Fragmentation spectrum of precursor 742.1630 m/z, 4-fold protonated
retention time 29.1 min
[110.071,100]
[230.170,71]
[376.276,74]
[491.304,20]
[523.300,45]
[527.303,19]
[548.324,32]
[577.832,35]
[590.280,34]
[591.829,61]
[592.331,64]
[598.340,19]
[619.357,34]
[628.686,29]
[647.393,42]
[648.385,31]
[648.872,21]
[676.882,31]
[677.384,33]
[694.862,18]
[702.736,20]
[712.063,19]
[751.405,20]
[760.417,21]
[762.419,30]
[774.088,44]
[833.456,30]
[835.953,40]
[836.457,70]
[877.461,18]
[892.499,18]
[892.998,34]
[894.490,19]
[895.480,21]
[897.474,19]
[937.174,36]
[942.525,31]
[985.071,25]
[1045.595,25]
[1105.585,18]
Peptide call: no confident match

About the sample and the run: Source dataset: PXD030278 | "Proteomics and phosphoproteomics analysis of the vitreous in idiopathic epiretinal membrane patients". The origin of the sample is Homo sapiens. The study characterizes the vitreous proteome and phosphoproteome of patients with idiopathic epiretinal membrane, compared with patients with idiopathic macular hole as controls, to find fibrosis-related biomarkers and therapeutic targets. Samples were TMT-labelled and pooled, with parallel reaction monitoring used for verification. Sample details: material: vitreous humor. Protein digestion was performed with trypsin. Instrument: Orbitrap Exploris 480, HCD.